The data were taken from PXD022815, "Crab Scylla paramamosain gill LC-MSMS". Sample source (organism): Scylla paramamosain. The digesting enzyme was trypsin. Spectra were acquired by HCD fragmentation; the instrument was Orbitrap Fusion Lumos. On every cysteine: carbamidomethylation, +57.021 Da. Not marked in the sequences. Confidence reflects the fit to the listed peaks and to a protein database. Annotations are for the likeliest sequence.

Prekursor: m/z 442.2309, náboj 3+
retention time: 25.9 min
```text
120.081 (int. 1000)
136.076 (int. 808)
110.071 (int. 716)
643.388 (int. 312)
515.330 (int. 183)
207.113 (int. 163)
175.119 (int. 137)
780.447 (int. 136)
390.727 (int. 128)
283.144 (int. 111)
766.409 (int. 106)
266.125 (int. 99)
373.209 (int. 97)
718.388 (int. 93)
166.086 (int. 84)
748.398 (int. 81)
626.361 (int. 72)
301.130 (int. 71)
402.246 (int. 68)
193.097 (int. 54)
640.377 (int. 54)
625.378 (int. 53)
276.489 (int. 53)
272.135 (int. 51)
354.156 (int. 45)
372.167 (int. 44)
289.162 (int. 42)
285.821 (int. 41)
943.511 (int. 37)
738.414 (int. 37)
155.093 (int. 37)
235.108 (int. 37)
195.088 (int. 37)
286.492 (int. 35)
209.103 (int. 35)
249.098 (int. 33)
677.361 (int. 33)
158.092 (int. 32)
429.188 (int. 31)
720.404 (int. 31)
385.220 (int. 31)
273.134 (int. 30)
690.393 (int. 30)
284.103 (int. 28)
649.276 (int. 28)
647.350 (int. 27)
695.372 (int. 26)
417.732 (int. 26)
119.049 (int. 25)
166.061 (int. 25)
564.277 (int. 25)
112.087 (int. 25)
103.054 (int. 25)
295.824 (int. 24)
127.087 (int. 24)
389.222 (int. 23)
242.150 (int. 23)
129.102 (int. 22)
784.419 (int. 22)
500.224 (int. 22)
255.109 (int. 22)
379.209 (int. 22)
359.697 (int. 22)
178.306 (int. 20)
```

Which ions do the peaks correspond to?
[(110.07, "Imm-H"), (112.09, "Imm-R-NH3"), (120.08, "Imm-F"), (136.08, "Imm-Y"), (158.09, "y(1)-NH3"), (175.12, "y(1)"), (207.11, "YA-CO internal"), (235.11, "YA internal"), (242.15, "QL internal"), (266.13, "HQ internal"), (272.14, "y(2)-NH3"), (273.13, "YH-CO internal"), (283.14, "a(2)"), (289.16, "y(2)"), (301.13, "YH internal"), (372.17, "AYH internal"), (379.21, "HQL internal"), (385.22, "y(3)-NH3"), (390.73, "y(6)++"), (402.25, "y(3)"), (429.19, "YHQ internal"), (500.22, "AYHQ internal"), (515.33, "y(4)"), (626.36, "y(5)-NH3"), (643.39, "y(5)"), (780.45, "y(6)"), (943.51, "y(7)")]

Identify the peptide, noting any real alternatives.
1. FYAYHQLLNR | 99%

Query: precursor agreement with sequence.
Computed m/z 442.2314, giving -1.2 ppm error.

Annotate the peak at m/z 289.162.
Peak m/z 289.162 -> y(2): the last 2 residues (NR), charge 1+.